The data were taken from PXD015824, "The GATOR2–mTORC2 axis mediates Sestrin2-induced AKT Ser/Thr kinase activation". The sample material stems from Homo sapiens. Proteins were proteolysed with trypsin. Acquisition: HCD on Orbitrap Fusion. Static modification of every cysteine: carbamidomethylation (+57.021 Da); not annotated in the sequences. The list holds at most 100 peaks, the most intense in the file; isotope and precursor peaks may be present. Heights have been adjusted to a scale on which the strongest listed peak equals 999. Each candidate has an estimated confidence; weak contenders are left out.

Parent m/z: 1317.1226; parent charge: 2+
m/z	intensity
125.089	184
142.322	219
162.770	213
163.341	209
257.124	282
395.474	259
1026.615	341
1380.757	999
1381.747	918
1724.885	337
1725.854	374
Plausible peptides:
- GAQVTCYEPSCPPCPVGTLALEVK: low, 60%
- another sequence or form: low, 40%
Peak labels: 257.124 -> b3 | 1026.615 -> y10 | 1380.757 -> y13 | 1724.885 -> y16